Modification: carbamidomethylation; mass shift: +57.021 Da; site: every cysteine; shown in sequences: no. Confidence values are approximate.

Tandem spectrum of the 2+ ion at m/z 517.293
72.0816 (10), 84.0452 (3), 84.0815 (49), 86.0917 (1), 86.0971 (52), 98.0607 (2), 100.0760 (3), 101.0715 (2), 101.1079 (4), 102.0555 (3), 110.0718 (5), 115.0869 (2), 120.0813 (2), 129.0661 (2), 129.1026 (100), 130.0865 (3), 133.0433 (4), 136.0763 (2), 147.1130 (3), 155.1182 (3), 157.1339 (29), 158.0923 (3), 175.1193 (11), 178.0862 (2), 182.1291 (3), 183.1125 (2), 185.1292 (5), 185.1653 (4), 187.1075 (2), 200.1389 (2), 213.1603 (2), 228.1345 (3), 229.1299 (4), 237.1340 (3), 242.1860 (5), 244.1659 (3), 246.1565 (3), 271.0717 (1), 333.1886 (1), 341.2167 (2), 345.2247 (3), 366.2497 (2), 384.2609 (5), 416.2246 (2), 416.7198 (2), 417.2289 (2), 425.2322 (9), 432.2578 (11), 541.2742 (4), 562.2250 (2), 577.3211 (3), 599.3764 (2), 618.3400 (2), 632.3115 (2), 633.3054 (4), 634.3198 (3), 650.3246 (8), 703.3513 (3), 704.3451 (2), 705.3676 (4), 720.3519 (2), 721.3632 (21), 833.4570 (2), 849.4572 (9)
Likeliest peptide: ALKAW[Dioxidation]SVAR
Probability correct: 0.90
PTMs: dioxidation on W5
Formula: C46H76N14O13
Share of listed intensity explained: 57%
Bonds covered: 7 of 8
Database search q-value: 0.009
Organism: Bos taurus
Neutral mass: 1032.571 Da
Residues whose order the peaks leave open: A1-L2
Ions assigned: 72.0816 [Imm-V], 84.0815 [Imm-K-NH3], 86.0971 [Imm-L/I], 101.1079 [Imm-K], 157.1339 [a2], 158.0923 [y1-NH3], 175.1193 [y1], 185.1292 [b2], 187.1075 [SV internal], 200.1389 [KA internal], 229.1299 [y2-NH3], 242.1860 [LK internal], 246.1565 [y2], 345.2247 [y3], 366.2497 [b4-H2O], 384.2609 [b4], 416.2246 [y7-H2O²⁺], 416.7198 [y7-NH3²⁺], 425.2322 [y7²⁺], 432.2578 [y4], 632.3115 [y5-H2O], 633.3054 [y5-NH3], 650.3246 [y5], 703.3513 [y6-H2O], 721.3632 [y6], 849.4572 [y7]

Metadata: Taxonomy: Bos taurus. Sample details: material: commercial serum albumin preparation; commercial source: Amersham/GE Healthcare; extract: reduced, carbamidomethylated, trypsin digest. Enzyme used for proteolysis: trypsin. These are HCD spectra acquired on Q Exactive.